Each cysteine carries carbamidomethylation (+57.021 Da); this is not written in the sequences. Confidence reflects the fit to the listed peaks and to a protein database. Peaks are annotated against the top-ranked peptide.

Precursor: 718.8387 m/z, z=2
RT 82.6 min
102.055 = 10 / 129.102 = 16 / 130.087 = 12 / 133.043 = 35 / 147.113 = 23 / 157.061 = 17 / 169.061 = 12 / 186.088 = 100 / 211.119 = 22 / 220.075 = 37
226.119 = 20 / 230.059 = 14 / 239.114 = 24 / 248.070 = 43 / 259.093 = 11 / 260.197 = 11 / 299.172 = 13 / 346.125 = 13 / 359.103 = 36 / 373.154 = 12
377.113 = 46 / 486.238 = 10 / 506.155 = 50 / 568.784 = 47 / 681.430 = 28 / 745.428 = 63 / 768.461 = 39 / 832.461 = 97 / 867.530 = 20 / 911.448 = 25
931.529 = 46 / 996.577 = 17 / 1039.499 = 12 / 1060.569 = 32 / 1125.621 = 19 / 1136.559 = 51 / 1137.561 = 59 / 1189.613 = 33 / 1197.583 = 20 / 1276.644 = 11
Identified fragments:
y7+	832.461
y6+	745.428
b4+	506.155
y8+	931.529
b3+	377.113
b2+	248.070
y7-CH4SO+	768.461
a2+	220.075
b3-H2O+	359.103
a1+	133.043
y10+	1189.613
y9+	1060.569
y6-CH4SO+	681.430
y1+	147.113
y8-CH4SO+	867.530
y10-CH4SO+	1125.621
y9-CH4SO+	996.577
y1-H2O+	129.102
b2-H2O+	230.059
internal SEE	346.125
y1-NH3+	130.087
internal PM(+15.99)Q	373.154
internal EE	259.093
y11+	1276.644
y2+	260.197
internal PM(+15.99)QL	486.238
imm. E	102.055
Rank 1: CSEEVSPM(+15.99)QLIK [very strong, 99%]
Elemental formula: C59H101N15O22S2
Calculated mass: 1435.6687 Da
Matched intensity: 65%
Measured neutral mass: 1435.663 Da

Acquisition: Organism(s): Homo sapiens. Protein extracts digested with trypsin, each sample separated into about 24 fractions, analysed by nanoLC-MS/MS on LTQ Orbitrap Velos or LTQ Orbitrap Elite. Enzyme: trypsin. Dissociation method: HCD.